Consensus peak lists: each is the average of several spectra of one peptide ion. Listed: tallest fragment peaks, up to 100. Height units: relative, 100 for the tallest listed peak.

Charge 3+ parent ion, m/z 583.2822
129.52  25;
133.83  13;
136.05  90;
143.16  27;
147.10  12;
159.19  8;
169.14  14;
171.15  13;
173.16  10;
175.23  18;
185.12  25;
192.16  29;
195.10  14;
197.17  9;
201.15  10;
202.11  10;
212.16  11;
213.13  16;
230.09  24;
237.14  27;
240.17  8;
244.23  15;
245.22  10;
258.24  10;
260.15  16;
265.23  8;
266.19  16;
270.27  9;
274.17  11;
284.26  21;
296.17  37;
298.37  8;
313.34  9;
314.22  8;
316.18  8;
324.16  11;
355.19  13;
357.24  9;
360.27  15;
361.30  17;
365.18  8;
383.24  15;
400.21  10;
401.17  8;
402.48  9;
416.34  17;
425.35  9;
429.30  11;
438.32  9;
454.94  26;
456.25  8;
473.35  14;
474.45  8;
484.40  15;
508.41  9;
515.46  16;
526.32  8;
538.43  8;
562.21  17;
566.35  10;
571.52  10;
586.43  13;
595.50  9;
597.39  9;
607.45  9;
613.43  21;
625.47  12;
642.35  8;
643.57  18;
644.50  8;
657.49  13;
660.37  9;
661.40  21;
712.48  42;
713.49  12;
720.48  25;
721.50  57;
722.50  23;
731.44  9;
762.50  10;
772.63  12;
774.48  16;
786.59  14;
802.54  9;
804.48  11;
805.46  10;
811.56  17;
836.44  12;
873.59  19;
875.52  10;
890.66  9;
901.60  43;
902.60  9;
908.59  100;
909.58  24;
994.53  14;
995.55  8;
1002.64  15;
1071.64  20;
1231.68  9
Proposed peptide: DNSTVC[Carbamidomethyl]YPVVETVHK
Posterior probability: 99%
Chemical formula: C75H118N20O26S
Theoretical neutral mass: 1746.8247 Da
Intensity explained: 32%
Cleavages seen: 11 of 14
Order not fixed by the main ion series: D1-N2, S3-V5
Annotated peaks: 136.05 = imm(Y), 147.10 = y1, 202.11 = a2, 212.16 = b2-H2O, 213.13 = b2-NH3, 230.09 = b2, 265.23 = y7-H2O+++, 266.19 = y2-H2O, 284.26 = y2, 383.24 = y3, 400.21 = b4-H2O, 454.94 = y8++, 484.40 = y4, 613.43 = y5, 712.48 = y6, 713.49 = y6 13C, 811.56 = y7, 908.59 = y8, 909.58 = y8 13C, 1071.64 = y9, 1231.68 = y10

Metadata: Species: Zea mays. Fragmentation type: HCD. Fragment m/z values are accurate only to about 0.5.